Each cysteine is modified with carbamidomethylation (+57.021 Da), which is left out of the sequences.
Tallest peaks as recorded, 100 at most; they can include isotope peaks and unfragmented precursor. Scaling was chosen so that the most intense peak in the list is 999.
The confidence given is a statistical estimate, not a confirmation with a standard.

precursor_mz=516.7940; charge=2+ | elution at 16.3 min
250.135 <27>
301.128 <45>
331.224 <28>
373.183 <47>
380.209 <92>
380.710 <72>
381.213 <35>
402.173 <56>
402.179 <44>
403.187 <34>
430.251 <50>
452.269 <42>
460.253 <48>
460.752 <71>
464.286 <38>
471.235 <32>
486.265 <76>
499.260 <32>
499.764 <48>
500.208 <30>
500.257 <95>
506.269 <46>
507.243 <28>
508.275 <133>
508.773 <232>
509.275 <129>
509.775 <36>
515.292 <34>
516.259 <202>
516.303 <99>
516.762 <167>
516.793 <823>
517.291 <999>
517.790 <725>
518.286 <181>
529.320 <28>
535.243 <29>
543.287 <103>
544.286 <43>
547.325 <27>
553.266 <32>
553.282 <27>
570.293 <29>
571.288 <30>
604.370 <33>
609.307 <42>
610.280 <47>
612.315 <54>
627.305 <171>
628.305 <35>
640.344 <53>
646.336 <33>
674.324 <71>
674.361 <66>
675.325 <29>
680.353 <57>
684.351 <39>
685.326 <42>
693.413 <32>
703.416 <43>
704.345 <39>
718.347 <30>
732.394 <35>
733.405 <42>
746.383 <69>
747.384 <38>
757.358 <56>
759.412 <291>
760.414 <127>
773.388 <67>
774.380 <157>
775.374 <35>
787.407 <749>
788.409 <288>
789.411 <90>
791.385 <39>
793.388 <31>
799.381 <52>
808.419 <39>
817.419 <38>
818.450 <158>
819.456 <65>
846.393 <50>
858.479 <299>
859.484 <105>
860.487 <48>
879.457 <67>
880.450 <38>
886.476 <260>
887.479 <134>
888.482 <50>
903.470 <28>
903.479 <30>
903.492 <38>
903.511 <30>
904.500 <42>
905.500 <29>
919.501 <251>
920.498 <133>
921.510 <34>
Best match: ITDRGPFVK
Probability: 99%
Alternative assignments: none
Modified residues: none; Elemental formula: C47H77N13O13; Calculated mass: 1031.5764 Da; Mass error: -2.8 ppm; Cleavages seen: 8 of 8; From protein: Probable endolytic peptidoglycan transglycosylase RlpA (rlpA, A0A444W0J0)
Labelled peaks: 517.291 (precursor^2+ isotope), 516.793 (precursor^2+), 787.407 (b7), 517.790 (precursor^2+ 2nd isotope), 858.479 (a8), 759.412 (a7), 788.409 (b7 isotope), 886.476 (b8), 919.501 (y8), 818.450 (y7), 887.479 (b8 isotope), 508.275 (precursor-NH3^2+), 920.498 (y8 isotope), 760.414 (a7 isotope), 859.484 (a8 isotope), 543.287 (b5), 789.411 (b7 2nd isotope), 486.265 (b4), 819.456 (y7 isotope), 640.344 (b6), 888.482 (b8 2nd isotope), 860.487 (a8 2nd isotope), 460.253 (y8^2+), 373.183 (internal TDR), 544.286 (b5 isotope), 703.416 (y6), 515.292 (a5), 547.325 (y5)

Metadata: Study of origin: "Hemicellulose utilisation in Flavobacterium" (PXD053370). Sample organism: Flavobacterium sp. F52. The sample: strain: DSM2064 (UW101); material: whole cells; medium: minimal A medium with xyloglucan. Digestion of the proteins employed trypsin. Source instrument: Orbitrap Fusion.